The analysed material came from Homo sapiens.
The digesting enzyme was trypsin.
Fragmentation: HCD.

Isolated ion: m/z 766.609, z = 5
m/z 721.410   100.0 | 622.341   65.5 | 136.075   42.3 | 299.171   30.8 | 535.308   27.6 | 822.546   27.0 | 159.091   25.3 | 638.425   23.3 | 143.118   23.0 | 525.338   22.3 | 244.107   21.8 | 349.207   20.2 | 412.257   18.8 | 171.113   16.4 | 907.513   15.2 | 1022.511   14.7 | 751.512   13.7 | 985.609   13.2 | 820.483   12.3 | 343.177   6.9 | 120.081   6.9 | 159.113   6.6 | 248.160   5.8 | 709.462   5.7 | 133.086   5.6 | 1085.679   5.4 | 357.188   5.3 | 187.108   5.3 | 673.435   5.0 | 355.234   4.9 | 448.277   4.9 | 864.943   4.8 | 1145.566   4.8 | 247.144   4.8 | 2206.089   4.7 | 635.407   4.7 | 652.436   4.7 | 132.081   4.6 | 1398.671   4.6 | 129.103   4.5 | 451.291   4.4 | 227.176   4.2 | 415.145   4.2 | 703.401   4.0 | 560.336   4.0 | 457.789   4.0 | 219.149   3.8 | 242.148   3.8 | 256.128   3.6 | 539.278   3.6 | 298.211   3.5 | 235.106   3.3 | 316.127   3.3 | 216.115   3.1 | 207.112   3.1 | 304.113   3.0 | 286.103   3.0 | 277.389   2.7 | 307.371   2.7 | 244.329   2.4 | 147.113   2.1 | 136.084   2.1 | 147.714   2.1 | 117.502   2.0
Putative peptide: AVQLLILAYVIGWVFVWEKGYQETDSVVSSVTTK (confidence 90%)
PTMs: none
Chemical formula: C181H278N40O51
Matched intensity: 85%
Cleavages seen: 19 of 33
Protein match: P2X purinoceptor 4 (P2RX4, Q99571)
Taxon: Homo sapiens
Order taken from the database: A1-V2, V10-V14, F15-E18, K19-D25
Fragment annotation:
m/z 721.410   100.0 <y(7)> | 622.341   65.5 <y(6)> | 136.075   42.3 <Y immonium> | 299.171   30.8 <b(3)> | 535.308   27.6 <y(5)> | 822.546   27.0 <b(8)> | 159.091   25.3 <W immonium> | 638.425   23.3 <b(6)> | 143.118   23.0 <a(2)> | 525.338   22.3 <b(5)> | 244.107   21.8 <GW internal> | 349.207   20.2 <y(3)> | 412.257   18.8 <b(4)> | 171.113   16.4 <b(2)> | 907.513   15.2 <y(9)> | 1022.511   14.7 <unassigned> | 751.512   13.7 <b(7)> | 985.609   13.2 <b(9)> | 820.483   12.3 <y(8)> | 343.177   6.9 <GWV internal> | 120.081   6.9 <F immonium> | 159.113   6.6 <SV-CO internal> | 248.160   5.8 <y(2)> | 709.462   5.7 <unassigned> | 133.086   5.6 <unassigned> | 1085.679   5.4 <unassigned> | 357.188   5.3 <unassigned> | 187.108   5.3 <SV internal> | 673.435   5.0 <unassigned> | 355.234   4.9 <QLL internal> | 448.277   4.9 <y(4)> | 864.943   4.8 <y(16)^2+> | 1145.566   4.8 <y(20)^2+> | 247.144   4.8 <VF internal> | 2206.089   4.7 <unassigned> | 635.407   4.7 <unassigned> | 652.436   4.7 <unassigned> | 132.081   4.6 <unassigned> | 1398.671   4.6 <unassigned> | 129.103   4.5 <y(1)-H2O> | 451.291   4.4 <unassigned> | 227.176   4.2 <LL internal> | 415.145   4.2 <unassigned> | 703.401   4.0 <y(7)-H2O> | 560.336   4.0 <unassigned> | 457.789   4.0 <unassigned> | 219.149   3.8 <VF-CO internal> | 242.148   3.8 <unassigned> | 256.128   3.6 <unassigned> | 539.278   3.6 <unassigned> | 298.211   3.5 <ILA internal> | 235.106   3.3 <AY internal> | 316.127   3.3 <WE internal> | 216.115   3.1 <GW-CO internal> | 207.112   3.1 <AY-CO internal> | 304.113   3.0 <TDS internal> | 286.103   3.0 <TDS-H2O internal> | 277.389   2.7 <unassigned> | 307.371   2.7 <unassigned> | 244.329   2.4 <unassigned> | 147.113   2.1 <y(1)> | 136.084   2.1 <unassigned> | 147.714   2.1 <unassigned> | 117.502   2.0 <unassigned>